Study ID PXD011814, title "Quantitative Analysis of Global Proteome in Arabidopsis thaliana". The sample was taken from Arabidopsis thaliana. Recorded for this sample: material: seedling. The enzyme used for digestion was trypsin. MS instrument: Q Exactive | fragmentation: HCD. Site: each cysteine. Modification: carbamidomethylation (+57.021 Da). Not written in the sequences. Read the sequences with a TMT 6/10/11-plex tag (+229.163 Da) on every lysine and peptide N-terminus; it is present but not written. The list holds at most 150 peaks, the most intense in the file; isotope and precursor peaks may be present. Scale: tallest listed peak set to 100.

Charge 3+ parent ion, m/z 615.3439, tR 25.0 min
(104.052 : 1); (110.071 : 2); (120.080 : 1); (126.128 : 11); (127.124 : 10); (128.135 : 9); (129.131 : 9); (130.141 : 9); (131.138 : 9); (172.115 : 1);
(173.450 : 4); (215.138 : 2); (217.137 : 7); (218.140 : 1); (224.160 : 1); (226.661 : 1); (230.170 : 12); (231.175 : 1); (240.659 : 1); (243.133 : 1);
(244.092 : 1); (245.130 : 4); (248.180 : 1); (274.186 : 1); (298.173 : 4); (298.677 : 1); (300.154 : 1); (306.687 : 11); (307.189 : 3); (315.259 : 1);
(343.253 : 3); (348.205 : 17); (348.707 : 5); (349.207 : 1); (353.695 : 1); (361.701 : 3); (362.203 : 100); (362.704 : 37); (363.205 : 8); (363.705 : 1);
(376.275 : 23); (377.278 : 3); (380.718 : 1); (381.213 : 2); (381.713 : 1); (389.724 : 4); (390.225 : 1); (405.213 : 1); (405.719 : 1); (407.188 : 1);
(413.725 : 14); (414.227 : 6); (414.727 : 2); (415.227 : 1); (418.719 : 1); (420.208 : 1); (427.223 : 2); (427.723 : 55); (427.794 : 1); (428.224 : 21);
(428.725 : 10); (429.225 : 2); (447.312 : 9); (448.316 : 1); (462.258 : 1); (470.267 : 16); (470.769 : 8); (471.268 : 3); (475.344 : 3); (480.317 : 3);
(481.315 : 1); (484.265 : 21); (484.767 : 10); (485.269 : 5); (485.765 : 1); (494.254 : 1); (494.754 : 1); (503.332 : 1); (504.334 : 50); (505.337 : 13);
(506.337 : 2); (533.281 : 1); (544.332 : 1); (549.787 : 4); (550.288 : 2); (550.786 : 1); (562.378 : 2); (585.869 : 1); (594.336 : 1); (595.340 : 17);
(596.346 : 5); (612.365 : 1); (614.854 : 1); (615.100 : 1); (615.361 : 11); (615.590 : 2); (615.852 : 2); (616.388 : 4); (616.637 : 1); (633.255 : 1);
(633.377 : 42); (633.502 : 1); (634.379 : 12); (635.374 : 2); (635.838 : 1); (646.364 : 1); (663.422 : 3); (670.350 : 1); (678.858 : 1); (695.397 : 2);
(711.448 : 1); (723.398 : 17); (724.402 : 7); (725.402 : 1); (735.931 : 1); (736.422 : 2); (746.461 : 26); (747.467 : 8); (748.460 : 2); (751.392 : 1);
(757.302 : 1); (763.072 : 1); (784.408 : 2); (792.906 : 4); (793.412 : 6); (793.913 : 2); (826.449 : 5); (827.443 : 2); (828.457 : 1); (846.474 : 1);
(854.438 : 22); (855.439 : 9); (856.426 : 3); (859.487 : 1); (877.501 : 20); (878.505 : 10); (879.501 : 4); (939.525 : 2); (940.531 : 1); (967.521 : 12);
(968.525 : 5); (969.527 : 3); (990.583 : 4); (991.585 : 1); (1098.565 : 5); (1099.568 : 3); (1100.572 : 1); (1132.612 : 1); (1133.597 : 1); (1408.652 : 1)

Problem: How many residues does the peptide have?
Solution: 12 amino acid residues.

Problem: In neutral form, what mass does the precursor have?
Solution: The expression (m/z − 1.00728) × 3 evaluates to 1843.010 Da.

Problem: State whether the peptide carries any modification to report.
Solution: No, there is none to report.

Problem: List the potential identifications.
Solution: {"IHDQMIMLEGAK": "99%"}

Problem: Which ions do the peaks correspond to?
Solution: 104.052 imm M, 110.071 imm H, 126.128 reporter, 127.124 reporter, 128.135 reporter, 129.131 reporter, 130.141 reporter, 131.138 reporter, 215.138 internal LE-28, 217.137 internal MI-28, 218.140 internal MI-28+i, 224.160 y_2^2, 230.170 cleaved tag, 231.175 cleaved tag+i, 240.659 b_2^2, 243.133 internal LE, 244.092 internal DQ, 245.130 internal MI, 298.173 b_3^2, 298.677 b_3^2+i, 300.154 internal LEG, 315.259 a_1, 343.253 b_1, 362.203 b_4^2, 362.704 b_4^2+i, 363.205 b_4^2+2i, 363.705 b_4^2+3i, 376.275 y_1, 377.278 y_1+i, 418.719 b_5-18^2, 427.723 b_5^2, 428.224 b_5^2+i, 428.725 b_5^2+2i, 429.225 b_5^2+3i, 447.312 y_2, 448.316 y_2+i, 480.317 b_2, 484.265 b_6^2, 484.767 b_6^2+i, 485.269 b_6^2+2i, 504.334 y_3, 505.337 y_3+i, 506.337 y_3+2i, 549.787 b_7^2, 550.288 b_7^2+i, 550.786 b_7^2+2i, 595.340 b_3, 596.346 b_3+i, 633.377 y_4, 634.379 y_4+i, 723.398 b_4, 724.402 b_4+i, 725.402 b_4+2i, 746.461 y_5, 747.467 y_5+i, 751.392 y_11^2, 826.449 a_5, 854.438 b_5, 855.439 b_5+i, 859.487 y_6-18, 877.501 y_6, 878.505 y_6+i, 879.501 y_6+2i, 939.525 a_6, 940.531 a_6+i, 967.521 b_6, 968.525 b_6+i, 969.527 b_6+2i, 990.583 y_7, 991.585 y_7+i, 1098.565 b_7, 1099.568 b_7+i, 1100.572 b_7+2i

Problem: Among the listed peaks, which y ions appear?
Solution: y1, y2, y3, y4, y5, y6, y7 and y11.

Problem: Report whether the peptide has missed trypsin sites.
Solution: None were missed.

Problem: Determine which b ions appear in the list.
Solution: b1, b2, b3, b4, b5, b6 and b7.

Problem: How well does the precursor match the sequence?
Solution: m/z calculated: 615.3440. Resulting error: -0.2 ppm.